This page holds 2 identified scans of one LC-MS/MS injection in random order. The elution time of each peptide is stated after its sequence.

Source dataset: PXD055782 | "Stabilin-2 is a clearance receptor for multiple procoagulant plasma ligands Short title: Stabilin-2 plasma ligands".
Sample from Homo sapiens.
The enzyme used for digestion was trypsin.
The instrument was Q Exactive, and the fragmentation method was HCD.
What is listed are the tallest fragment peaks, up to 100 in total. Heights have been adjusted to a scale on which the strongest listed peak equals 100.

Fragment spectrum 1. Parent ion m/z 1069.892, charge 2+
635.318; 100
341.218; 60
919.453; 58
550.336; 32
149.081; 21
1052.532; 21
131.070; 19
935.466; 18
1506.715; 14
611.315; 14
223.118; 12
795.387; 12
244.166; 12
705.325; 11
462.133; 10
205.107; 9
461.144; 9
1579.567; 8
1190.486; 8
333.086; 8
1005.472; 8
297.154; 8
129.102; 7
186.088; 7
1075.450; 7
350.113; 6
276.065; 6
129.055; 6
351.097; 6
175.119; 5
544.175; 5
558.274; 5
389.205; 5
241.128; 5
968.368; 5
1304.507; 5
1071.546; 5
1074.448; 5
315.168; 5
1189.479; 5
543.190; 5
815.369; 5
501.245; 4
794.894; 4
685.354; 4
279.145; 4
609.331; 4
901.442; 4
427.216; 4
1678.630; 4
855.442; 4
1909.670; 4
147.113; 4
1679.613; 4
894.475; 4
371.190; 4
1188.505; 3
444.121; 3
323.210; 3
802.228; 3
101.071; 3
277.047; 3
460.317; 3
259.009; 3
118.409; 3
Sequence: C[+57.0215]DGQVDC[+57.0215]DN[+0.9840]GSDEQGC[+57.0215]PPK, high, 95%
Fragment annotation: 147.113 [y1], 244.166 [y2], 341.218 [y3], 501.245 [y4], 558.274 [y5], 815.369 [y7], 1074.448 [y10], 1189.479 [y11], 1304.507 [y12], 1579.567 [y14], 1678.630 [y15], 276.065 [b2], 333.086 [b3], 461.144 [b4], 129.102 [y1-18], 323.210 [y3-18], 444.121 [b4-17], 543.190 [b5-17], 101.071 [Imm-Q]
Recorded at 25.1 min

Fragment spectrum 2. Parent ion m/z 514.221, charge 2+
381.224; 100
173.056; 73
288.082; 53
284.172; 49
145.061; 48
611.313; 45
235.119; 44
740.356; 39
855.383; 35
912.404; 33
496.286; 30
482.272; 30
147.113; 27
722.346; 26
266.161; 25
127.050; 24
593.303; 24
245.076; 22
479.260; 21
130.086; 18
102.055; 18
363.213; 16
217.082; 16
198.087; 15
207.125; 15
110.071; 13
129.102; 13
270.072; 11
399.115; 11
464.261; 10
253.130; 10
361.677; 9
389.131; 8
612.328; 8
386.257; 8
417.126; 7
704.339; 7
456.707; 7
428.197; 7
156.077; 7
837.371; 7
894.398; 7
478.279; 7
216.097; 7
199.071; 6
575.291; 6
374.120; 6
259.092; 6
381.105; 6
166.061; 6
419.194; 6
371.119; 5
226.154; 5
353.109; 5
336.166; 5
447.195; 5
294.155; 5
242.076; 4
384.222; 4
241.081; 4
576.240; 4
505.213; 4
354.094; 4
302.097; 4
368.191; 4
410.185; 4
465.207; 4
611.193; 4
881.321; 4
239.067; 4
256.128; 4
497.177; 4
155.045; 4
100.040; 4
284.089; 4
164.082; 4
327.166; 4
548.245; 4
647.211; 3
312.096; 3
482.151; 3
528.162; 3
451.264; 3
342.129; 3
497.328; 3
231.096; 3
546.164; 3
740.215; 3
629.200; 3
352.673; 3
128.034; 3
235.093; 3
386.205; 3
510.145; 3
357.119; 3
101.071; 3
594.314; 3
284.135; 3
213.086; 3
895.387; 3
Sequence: N[+0.9840]GDEETPHK, very high, 99%
Fragment annotation: 147.113 [y1], 284.172 [y2], 381.224 [y3], 482.272 [y4], 611.313 [y5], 740.356 [y6], 855.383 [y7], 428.197 [y7^2+], 912.404 [y8], 456.707 [y8^2+], 173.056 [b2], 288.082 [b3], 417.126 [b4], 546.164 [b5], 647.211 [b6], 881.321 [b8], 129.102 [y1-18], 130.086 [y1-17], 266.161 [y2-18], 363.213 [y3-18], 464.261 [y4-18], 593.303 [y5-18], 722.346 [y6-18], 361.677 [y6-18^2+], 837.371 [y7-18], 419.194 [y7-18^2+], 894.398 [y8-18], 155.045 [b2-18], 270.072 [b3-18], 399.115 [b4-18], 528.162 [b5-18], 629.200 [b6-18], 145.061 [a2], 389.131 [a4], 505.213 [parent-18^2+], 207.125 [internal-PH-28], 213.086 [internal-ET-18], 217.082 [internal-DE-28], 231.096 [internal-ET], 235.119 [internal-PH], 241.081 [internal-EE-18], 245.076 [internal-DE], 259.092 [internal-EE], 284.089 [internal-GDE-18], 302.097 [internal-GDE], 336.166 [internal-TPH], 374.120 [internal-DEE], 465.207 [internal-ETPH], 102.055 [Imm-E], 110.071 [Imm-H]
Recorded at 19.8 min